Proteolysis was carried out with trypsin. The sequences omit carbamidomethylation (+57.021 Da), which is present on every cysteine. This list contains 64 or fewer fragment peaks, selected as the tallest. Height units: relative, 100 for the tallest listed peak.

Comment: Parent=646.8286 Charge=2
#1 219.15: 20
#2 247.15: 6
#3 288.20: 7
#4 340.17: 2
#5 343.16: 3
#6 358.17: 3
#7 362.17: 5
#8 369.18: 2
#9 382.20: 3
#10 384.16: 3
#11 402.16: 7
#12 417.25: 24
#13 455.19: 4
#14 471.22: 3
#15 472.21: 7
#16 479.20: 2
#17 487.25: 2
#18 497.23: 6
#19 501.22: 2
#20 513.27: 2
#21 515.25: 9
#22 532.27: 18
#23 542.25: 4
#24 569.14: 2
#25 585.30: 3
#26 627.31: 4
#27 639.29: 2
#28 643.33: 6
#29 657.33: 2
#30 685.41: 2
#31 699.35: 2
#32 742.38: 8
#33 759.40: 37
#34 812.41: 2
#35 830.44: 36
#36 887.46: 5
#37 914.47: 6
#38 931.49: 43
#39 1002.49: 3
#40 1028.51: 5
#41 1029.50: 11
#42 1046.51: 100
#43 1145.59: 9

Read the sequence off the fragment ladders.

The uncharged mass of the precursor at m/z 646.8286 (2+) is 1291.643 Da.

y-ion ladder, read starting at the C-terminus, from H2O plus a proton (19.018):
y2 288.20: +269.18 = perhaps L/I + R (order unknown)
y3 417.25: +129.05 = E
y4 532.27: +115.02 = D
y6 759.40: +227.13 = perhaps A + R, or L/I + N, or Q + V (order unknown)
y7 830.44: +71.04 = A
y8 931.49: +101.05 = T
y9 1046.51: +115.02 = D
y10 1145.59: +99.08 = V
Whole peptide (MH+) minus the last y ion: 147.06 = F

Partial sequence: FVDTA[gap 227.13]DE[gap 269.18].

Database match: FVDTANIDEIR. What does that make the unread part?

The gap of 227.13 is NI, calculated 227.127.
The gap of 269.18 is IR, calculated 269.185.
Peptide mass: 1291.641 Da (calculated).

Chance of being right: 99%
Ion assignments: 219.15 a2, 247.15 b2, 288.20 y2, 402.16 int(DTAN), 417.25 y3, 515.25 y4-NH3, 532.27 y4, 742.38 y6-NH3, 759.40 y6, 830.44 y7, 914.47 y8-NH3, 931.49 y8, 1028.51 y9-H2O, 1029.50 y9-NH3, 1046.51 y9, 1145.59 y10